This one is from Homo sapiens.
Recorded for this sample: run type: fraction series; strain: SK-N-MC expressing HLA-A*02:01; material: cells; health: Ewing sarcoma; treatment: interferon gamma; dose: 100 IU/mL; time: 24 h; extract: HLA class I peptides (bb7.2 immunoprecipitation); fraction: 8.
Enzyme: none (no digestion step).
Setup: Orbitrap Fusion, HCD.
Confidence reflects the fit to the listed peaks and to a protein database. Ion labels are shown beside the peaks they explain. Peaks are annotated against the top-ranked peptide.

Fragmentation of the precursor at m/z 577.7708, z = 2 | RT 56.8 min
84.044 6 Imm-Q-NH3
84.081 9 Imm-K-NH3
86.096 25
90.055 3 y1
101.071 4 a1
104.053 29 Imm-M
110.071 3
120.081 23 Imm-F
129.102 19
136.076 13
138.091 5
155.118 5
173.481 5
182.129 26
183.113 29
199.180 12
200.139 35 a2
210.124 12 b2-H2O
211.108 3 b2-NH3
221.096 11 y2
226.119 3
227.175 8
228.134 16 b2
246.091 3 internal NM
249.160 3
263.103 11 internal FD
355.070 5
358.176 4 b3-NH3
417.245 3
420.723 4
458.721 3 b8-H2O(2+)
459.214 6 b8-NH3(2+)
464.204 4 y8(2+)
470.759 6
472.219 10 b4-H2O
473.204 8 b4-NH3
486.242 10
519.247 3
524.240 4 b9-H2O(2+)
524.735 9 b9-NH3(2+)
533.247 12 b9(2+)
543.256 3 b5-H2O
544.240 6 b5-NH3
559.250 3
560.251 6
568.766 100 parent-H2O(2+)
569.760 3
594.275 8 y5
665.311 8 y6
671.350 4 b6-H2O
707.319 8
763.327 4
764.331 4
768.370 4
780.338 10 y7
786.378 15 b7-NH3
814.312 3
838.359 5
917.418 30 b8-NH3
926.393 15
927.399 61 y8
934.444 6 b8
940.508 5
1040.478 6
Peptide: QVFDAKNMMA
Match confidence: 99%
Other candidates: nothing close
Molecular formula: C49H79N13O15S2 | Precursor error: +0.9 ppm | Matched intensity: 65% | Backbone bonds with an ion: 6 of 9 | Protein match: Tubulin beta chain (TUBB, P07437) | Location: 292-301 | Organism: Homo sapiens